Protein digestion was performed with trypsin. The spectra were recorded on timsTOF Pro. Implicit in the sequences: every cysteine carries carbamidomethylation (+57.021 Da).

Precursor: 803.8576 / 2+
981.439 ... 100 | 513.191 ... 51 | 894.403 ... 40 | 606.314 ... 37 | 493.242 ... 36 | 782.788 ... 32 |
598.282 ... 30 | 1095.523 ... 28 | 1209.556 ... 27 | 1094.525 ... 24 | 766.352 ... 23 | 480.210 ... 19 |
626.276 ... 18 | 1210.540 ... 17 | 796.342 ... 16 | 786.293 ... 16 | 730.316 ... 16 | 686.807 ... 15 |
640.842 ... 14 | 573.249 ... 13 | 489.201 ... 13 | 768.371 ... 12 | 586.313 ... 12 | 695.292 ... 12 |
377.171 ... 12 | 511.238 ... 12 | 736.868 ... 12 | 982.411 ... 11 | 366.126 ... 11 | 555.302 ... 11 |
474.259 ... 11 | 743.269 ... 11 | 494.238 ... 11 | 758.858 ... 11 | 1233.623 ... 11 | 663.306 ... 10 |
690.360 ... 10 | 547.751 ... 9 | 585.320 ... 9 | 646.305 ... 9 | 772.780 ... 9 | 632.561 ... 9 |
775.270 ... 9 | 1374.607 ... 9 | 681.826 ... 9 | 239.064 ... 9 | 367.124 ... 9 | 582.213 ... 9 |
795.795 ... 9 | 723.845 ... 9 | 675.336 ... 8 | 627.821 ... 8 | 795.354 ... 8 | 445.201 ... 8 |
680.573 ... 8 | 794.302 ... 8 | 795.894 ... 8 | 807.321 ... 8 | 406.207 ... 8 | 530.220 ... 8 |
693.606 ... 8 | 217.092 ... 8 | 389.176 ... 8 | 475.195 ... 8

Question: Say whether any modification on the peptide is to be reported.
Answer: No reportable modification.

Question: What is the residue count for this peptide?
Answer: Length: 13 residues.

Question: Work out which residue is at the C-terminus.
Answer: Lysine, symbol K.

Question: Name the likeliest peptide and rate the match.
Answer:
* FSYDLSQCISQMK, probability 99%

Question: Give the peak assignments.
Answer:
b2-H2O 217.09
int. SYD 366.13
y3-NH3 389.18
y3 406.21
y4 493.24
b4 513.19
a5 598.28
y5 606.31
b5 626.28
y11++ 686.81
b6-H2O 695.29
y12++ 730.32
y6 766.35
p-NH3++ 795.35
y7 894.40
y8 981.44
y9 1094.53
y9 iso1 1095.52
y10 1209.56

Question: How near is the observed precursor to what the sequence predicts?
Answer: -10.0 ppm, based on a calculated m/z of 803.8656.

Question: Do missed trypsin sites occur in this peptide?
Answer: Count: 0.

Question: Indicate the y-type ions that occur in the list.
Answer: y3, y4, y5, y6, y7, y8, y9, y10, y11 and y12.